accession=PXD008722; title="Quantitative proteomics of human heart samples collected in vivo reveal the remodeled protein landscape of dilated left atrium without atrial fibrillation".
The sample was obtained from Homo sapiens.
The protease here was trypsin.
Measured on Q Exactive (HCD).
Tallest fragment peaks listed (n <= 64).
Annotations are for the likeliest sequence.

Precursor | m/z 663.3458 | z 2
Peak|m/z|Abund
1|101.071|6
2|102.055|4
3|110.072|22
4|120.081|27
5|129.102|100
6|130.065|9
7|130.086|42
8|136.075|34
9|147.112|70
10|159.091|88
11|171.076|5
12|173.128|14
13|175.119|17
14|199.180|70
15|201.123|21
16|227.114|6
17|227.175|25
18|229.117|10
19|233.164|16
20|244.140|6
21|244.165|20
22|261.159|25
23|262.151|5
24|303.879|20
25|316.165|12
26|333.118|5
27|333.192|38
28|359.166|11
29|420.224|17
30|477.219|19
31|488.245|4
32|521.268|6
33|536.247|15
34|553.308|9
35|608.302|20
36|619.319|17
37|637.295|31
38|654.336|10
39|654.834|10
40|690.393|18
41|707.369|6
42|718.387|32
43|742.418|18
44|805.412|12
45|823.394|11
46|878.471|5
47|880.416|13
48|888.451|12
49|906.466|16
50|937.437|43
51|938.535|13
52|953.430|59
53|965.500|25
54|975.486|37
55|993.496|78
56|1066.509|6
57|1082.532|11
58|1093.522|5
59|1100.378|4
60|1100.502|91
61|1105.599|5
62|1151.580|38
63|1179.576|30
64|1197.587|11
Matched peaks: 147.112 (y1), 333.192 (y2), 420.224 (y3), 521.268 (y4), 608.302 (y5), 707.369 (y6), 244.140 (b2), 359.166 (b3), 619.319 (b5), 718.387 (b6), 805.412 (b7), 906.466 (b8), 993.496 (b9), 1179.576 (b10), 129.102 (y1-H2O), 130.086 (y1-NH3), 316.165 (y2-NH3), 227.114 (b2-NH3), 888.451 (b8-H2O), 975.486 (b9-H2O), 488.245 (b9-H2O²⁺), 690.393 (a6), 878.471 (a8), 965.500 (a9), 1151.580 (a10), 654.336 (parent-H2O²⁺), 654.834 (parent-NH3²⁺), 201.123 (internal DL-CO), 229.117 (internal DL), 233.164 (internal LF-CO), 261.159 (internal LF), 120.081 (imm. F), 159.091 (imm. W)
Peptide call: SRDLFVSTSWK [99%]
Molecular formula: C60H92N16O18; Precursor mass error: -0.4 ppm; Matched intensity: 58%; Backbone bonds with an ion: 8 of 10; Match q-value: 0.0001; From protein: Ferroptosis suppressor protein 1 (AIFM2, Q9BRQ8); Position in protein: 356-366; Measured neutral mass: 1324.677 Da; Residues the ladder does not order: S1-R2, L4-F5